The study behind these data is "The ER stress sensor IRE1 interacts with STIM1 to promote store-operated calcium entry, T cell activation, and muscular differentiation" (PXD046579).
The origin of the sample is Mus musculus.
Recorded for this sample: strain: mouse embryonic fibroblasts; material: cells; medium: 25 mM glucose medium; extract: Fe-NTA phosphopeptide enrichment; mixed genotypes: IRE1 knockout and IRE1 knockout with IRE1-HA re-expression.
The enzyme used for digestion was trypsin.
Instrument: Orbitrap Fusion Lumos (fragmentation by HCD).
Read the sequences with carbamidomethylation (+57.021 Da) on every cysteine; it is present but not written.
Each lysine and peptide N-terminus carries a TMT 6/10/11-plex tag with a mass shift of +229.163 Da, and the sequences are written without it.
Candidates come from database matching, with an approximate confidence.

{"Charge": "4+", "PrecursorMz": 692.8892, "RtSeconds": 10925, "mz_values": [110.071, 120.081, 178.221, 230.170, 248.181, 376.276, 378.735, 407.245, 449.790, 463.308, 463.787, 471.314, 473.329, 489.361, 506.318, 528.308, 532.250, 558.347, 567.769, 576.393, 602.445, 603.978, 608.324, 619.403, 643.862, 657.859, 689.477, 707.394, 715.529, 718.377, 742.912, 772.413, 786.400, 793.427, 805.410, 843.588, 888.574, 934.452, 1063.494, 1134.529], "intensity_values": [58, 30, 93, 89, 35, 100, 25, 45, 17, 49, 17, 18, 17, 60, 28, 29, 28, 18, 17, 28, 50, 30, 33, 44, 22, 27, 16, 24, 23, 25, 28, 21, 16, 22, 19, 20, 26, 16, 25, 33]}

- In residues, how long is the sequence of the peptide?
  It contains 20 residues.

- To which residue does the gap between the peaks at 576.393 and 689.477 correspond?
  The match is leucine or isoleucine (L/I): gap 113.084, residue mass 113.084.

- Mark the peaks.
  376.276 [y1 +K], 463.308 [y2 +S], 576.393 [y3 +I], 689.477 [y4 +L], 888.574 [y6 +AQ], 506.318 [b2 +YL], 619.403 [b3 +L], 378.735 [b4++ +H], 407.245 [b5++ +G], 463.787 [b6++ +L], 528.308 [b7++ +E], 608.324 [b8++ +C], 657.859 [b9++ +V], 707.394 [b10++ +V], 742.912 [b11++ +A], 110.071 [immonium H], 230.170 [cleaved tag]

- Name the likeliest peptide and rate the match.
  - YLLHGLECVVAMHQAQLISK	0.99